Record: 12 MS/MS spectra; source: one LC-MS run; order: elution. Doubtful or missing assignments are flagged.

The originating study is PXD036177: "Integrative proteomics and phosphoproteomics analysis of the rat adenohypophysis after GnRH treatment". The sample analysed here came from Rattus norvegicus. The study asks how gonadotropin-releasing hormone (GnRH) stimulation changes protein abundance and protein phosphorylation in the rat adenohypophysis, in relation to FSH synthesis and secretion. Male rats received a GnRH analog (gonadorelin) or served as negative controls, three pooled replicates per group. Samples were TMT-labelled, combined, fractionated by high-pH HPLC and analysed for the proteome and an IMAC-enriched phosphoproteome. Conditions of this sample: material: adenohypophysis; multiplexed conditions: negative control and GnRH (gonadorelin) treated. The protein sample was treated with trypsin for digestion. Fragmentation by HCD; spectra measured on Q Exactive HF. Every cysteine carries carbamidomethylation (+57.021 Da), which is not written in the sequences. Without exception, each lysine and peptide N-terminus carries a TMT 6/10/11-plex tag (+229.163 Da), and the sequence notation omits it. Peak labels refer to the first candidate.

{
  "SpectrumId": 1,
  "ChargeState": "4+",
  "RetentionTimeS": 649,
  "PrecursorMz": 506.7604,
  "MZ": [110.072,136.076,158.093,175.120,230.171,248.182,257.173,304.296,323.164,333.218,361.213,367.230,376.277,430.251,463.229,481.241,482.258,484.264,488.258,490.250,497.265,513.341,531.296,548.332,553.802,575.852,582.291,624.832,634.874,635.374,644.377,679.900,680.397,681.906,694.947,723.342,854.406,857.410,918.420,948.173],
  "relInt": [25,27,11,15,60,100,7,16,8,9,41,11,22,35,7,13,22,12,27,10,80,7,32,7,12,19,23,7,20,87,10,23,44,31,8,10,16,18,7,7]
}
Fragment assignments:
376.28 → y1 +K
513.34 → y2 +H
257.17 → y2^2
553.80 → y7^2
624.83 → y9^2 +AA
482.26 → b2 +DH
323.16 → b3^2 +Y
110.07 → H immonium
136.08 → Y immonium
230.17 → whole tag
Proposed peptide: DHYMAAHAEQQHK (firm)
PTMs: only the fixed ones
Calculated monoisotopic mass: 2023.0100 Da
Explained intensity: 21%
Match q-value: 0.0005

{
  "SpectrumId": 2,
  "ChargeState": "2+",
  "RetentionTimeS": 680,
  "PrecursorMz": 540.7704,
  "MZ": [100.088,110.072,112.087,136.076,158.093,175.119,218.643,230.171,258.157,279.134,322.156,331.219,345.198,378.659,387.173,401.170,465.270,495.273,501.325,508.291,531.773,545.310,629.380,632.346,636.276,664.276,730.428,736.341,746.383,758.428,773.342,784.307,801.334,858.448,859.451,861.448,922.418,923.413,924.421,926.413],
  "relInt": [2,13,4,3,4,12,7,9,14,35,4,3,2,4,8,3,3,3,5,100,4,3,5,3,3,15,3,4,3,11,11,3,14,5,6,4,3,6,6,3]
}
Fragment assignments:
175.12 → y1 +R
736.34 → y6
345.20 → b1 +D
545.31 → b3 +SL
632.35 → b4 +S
746.38 → b5 +N
158.09 → y1-NH3
112.09 → R-NH3 immonium
230.17 → whole tag
Proposed peptide: DSLSNCR (good)
PTMs: only the fixed ones
Calculated monoisotopic mass: 1079.5232 Da
Explained intensity: 13%
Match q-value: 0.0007

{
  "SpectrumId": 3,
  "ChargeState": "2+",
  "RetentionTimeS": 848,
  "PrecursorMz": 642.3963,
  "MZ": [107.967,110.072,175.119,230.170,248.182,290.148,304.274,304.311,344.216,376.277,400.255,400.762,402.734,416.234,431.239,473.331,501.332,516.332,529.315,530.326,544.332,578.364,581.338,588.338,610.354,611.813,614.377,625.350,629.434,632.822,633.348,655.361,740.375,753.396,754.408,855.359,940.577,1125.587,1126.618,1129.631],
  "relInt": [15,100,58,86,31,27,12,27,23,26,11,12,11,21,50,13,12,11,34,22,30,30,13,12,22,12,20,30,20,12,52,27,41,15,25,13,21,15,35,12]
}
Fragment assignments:
376.28 → y1 +K
473.33 → y2 +P
629.43 → y3 +R
940.58 → y6 +PVD
344.22 → b1 +N
655.36 → b4 +PVD
230.17 → whole tag
Proposed peptide: NPVDRPK (good)
PTMs: only the fixed ones
Calculated monoisotopic mass: 1282.7763 Da
Explained intensity: 20%
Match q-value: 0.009

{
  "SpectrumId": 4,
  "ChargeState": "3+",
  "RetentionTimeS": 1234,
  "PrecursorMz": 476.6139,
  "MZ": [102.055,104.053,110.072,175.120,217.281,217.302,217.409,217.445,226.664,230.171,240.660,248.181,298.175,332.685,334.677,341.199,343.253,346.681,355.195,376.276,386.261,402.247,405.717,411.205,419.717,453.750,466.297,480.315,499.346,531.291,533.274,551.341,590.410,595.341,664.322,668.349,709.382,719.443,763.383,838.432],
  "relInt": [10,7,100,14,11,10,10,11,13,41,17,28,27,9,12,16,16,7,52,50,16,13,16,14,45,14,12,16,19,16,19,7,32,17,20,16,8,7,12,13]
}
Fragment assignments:
376.28 → y1 +K
590.41 → y3 +IT
719.44 → y4 +E
343.25 → b1 +L
480.32 → b2 +H
240.66 → b2^2
595.34 → b3 +D
298.18 → b3^2
709.38 → b4 +N
355.20 → b4^2
838.43 → b5 +E
419.72 → b5^2
346.68 → b4-NH3^2
411.21 → b5-NH3^2
102.06 → E immonium
110.07 → H immonium
230.17 → whole tag
Proposed peptide: LHDNEITK (firm)
PTMs: only the fixed ones
Calculated monoisotopic mass: 1426.8186 Da
Explained intensity: 60%
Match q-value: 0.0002
Probably mixed in: DTSMVHELNR (3+, m/z 477.58): y1 175.12, y3 402.25, y4 531.29, b3 533.27, b4 664.32, y5 668.35, b5 763.38

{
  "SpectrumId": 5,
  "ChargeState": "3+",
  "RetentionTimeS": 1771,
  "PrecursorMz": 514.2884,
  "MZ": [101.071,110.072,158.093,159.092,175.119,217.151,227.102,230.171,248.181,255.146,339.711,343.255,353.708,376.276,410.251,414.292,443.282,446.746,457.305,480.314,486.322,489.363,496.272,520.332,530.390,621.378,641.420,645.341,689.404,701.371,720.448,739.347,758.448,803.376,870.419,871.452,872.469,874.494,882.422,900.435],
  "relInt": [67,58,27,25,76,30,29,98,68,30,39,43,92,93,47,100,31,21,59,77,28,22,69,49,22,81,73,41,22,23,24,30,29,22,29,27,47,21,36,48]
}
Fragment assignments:
175.12 → y1 +R
900.44 → y9
343.26 → b1 +I
414.29 → b2 +A
641.42 → b4 +VQ
158.09 → y1-NH3
882.42 → y9-H2O
101.07 → Q immonium
230.17 → whole tag
Proposed peptide: IAVQPGTMGPQGR (good)
PTMs: only the fixed ones
Calculated monoisotopic mass: 1539.8394 Da
Explained intensity: 31%
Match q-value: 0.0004

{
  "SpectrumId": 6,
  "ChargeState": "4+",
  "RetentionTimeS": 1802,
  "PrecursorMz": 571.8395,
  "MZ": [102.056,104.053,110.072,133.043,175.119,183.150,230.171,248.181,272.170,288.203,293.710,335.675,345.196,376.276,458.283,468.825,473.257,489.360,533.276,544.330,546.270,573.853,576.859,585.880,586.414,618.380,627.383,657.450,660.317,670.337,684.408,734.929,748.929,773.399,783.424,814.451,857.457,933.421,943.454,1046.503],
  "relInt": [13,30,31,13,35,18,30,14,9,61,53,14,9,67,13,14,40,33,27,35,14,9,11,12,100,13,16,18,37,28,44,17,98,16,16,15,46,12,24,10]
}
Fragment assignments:
376.28 → y1 +K
489.36 → y2 +L
586.41 → y3 +P
293.71 → y3^2
657.45 → y4 +A
468.83 → b4^2
576.86 → b6^2 +ES
627.38 → b7^2 +T
684.41 → b8^2 +N
748.93 → b9^2 +E
814.45 → b10^2 +M
618.38 → b7-H2O^2
102.06 → E immonium
104.05 → M immonium
110.07 → H immonium
230.17 → whole tag
Proposed peptide: KHLVESTNEMAPLK (firm)
PTMs: only the fixed ones
Calculated monoisotopic mass: 2283.3229 Da
Explained intensity: 52%
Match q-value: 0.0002
Probably mixed in: DSNNLCLHFNPR (3+, m/z 572.62): y1 175.12, y2 272.17, b3 546.27, b4 660.32, b5 773.40, y6 783.42, y7 943.45

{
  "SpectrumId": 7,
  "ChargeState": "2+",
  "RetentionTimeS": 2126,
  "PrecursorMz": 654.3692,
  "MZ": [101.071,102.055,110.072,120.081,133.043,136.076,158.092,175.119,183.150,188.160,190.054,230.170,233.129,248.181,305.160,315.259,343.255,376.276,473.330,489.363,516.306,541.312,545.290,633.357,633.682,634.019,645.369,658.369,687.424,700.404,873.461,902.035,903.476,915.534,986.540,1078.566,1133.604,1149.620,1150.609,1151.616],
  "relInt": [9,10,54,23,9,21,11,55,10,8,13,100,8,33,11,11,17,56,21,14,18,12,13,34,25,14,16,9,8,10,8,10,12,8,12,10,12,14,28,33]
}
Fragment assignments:
175.12 → y1 +R
545.29 → b3 +SNN
658.37 → b4 +I
873.46 → b6 +NT
986.54 → b7 +L
1133.60 → b8 +F
158.09 → y1-NH3
305.16 → y2-NH3
645.37 → parent-H2O^2
120.08 → F immonium
230.17 → whole tag
Proposed peptide: SNNINTLFR (firm)
PTMs: only the fixed ones
Calculated monoisotopic mass: 1306.7196 Da
Explained intensity: 34%
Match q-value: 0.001

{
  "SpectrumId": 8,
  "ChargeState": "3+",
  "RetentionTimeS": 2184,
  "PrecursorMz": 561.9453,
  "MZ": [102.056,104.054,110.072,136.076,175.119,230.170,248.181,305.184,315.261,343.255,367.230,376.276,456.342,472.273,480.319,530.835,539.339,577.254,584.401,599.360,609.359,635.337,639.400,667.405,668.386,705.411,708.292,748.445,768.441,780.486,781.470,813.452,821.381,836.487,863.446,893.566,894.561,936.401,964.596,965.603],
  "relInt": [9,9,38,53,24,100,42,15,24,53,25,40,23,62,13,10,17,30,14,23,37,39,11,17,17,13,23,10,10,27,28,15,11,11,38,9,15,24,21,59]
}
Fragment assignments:
175.12 → y1 +R
577.25 → y4 +NQC
708.29 → y5 +M
821.38 → y6 +L
936.40 → y7 +D
472.27 → b2 +NQ
635.34 → b3 +Y
863.45 → b5 +ID
104.05 → M immonium
136.08 → Y immonium
230.17 → whole tag
Proposed peptide: NQYIDLMNQCR (firm)
PTMs: only the fixed ones
Calculated monoisotopic mass: 1682.8072 Da
Explained intensity: 39%
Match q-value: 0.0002

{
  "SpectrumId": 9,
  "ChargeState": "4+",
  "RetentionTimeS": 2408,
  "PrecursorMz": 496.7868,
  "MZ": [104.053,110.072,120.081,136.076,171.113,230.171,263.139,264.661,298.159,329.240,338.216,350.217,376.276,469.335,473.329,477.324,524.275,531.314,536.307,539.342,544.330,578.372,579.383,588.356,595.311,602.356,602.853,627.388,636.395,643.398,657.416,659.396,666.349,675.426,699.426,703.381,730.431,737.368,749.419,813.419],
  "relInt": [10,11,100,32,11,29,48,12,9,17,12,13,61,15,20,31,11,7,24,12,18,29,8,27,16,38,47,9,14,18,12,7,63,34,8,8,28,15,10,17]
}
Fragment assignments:
376.28 → y1 +K
536.31 → y2 +C
602.85 → b6^2
659.40 → b7^2 +I
104.05 → M immonium
136.08 → Y immonium
230.17 → whole tag
Proposed peptide: LKPEYDIMCK (good)
PTMs: only the fixed ones
Calculated monoisotopic mass: 1983.1142 Da
Explained intensity: 23%
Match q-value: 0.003
Probably mixed in: M(+15.99)FAAFPTTK (3+, m/z 496.62): y2 477.32, b2 524.28, y3 578.37, b3 595.31, b4 666.35, y4 675.43, b5 813.42

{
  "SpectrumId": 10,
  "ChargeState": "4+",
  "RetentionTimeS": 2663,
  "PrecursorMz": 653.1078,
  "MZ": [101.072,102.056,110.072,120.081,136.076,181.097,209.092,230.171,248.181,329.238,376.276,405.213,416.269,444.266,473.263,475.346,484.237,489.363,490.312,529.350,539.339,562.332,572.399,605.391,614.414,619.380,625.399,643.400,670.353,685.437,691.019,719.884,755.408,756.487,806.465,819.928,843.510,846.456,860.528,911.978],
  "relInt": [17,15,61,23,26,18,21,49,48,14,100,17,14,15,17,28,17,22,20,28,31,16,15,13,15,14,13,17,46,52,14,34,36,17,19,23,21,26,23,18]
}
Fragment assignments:
416.27 → y3 +QLR
529.35 → y4 +L
685.44 → y6 +GV
756.49 → y7 +A
843.51 → y8 +S
670.35 → b11^2
719.88 → b12^2 +V
755.41 → b13^2 +A
819.93 → b14^2 +E
101.07 → Q immonium
102.06 → E immonium
110.07 → H immonium
120.08 → F immonium
230.17 → whole tag
Proposed peptide: LAQGFGVDHGQVAEQSAGVLQLR (good)
PTMs: only the fixed ones
Calculated monoisotopic mass: 2608.3924 Da
Explained intensity: 42%
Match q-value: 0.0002

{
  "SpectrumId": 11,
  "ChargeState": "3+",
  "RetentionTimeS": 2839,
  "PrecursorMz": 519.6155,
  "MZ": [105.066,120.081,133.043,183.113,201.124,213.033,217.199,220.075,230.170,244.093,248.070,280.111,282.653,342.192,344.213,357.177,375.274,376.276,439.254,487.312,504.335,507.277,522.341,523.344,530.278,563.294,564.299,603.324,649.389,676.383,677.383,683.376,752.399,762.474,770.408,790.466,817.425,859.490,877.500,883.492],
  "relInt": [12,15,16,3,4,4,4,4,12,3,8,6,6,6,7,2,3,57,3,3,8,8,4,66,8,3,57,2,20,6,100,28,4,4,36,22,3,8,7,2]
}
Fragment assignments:
603.32 → y4
817.43 → y6 +DV
530.28 → b3 +DQG
230.17 → whole tag
Proposed peptide: DQGPLDVEWLR (fair)

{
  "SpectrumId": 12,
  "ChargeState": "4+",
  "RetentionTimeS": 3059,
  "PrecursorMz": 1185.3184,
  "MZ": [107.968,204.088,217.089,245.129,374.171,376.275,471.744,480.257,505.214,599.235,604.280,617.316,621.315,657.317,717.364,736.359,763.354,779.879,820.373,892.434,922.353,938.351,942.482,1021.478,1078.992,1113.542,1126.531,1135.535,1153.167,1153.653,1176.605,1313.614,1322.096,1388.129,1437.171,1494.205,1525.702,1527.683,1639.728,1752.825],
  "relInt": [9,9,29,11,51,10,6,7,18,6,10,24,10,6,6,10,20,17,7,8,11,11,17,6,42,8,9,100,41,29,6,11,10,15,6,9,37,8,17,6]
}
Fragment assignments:
480.26 → y4
617.32 → y5 +H
942.48 → y8 +PLD
471.74 → y8^2
1113.54 → y10 +GN
1313.61 → y12 +AE
657.32 → y12^2
1525.70 → y14 +PD
763.35 → y14^2
1639.73 → y15 +N
820.37 → y15^2
1752.83 → y16 +L
621.32 → b6^2
736.36 → b8^2 +TE
779.88 → b9^2 +S
892.43 → b11^2 +PQ
1021.48 → b13^2 +EE
1078.99 → b14^2 +D
1135.54 → b15^2 +I
1322.10 → b18^2 +PFE
1437.17 → b20^2 +MV
1126.53 → b15-H2O^2
245.13 → int. PF
374.17 → int. PFE
505.21 → int. PFEM
599.24 → int. PQEED
604.28 → int. PFEMV
717.36 → int. PFEMVL
Proposed peptide: YTCKDDTESPQEEDIPFEMVLLNPDAEGNPLDHFSAR (good)
PTMs: only the fixed ones
Calculated monoisotopic mass: 4737.2256 Da
Explained intensity: 72%
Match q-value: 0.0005